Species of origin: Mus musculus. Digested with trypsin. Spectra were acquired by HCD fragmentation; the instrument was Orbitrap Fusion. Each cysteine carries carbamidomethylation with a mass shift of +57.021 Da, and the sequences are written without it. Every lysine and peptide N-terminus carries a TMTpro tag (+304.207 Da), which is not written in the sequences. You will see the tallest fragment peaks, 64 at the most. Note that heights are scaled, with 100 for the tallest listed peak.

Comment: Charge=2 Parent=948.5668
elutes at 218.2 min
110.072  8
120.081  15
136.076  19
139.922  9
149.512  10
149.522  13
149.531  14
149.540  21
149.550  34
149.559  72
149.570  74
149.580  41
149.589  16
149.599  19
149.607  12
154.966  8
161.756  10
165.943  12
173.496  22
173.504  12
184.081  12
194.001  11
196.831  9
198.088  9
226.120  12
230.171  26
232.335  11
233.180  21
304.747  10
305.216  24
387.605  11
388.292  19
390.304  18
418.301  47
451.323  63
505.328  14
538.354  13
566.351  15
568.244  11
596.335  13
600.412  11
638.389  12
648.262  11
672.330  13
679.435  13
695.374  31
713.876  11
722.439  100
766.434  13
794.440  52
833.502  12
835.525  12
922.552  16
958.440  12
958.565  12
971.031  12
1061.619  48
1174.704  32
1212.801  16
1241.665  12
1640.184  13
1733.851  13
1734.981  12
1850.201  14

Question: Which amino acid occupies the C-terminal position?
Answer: Residue: lysine (K).

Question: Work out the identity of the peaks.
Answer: 451.323: y_1 | 538.354: y_2 | 722.439: y_4 | 835.525: y_5 | 418.301: b_1 | 505.328: b_2 | 1061.619: b_8 | 1174.704: b_9 | 600.412: b_3-18 | 390.304: a_1 | 305.216: whole tag

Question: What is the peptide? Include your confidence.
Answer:
* LSLSEGGLIPSSK (0.99)

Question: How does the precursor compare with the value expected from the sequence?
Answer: The mass error is -1.8 ppm, as the calculated m/z is 948.5685.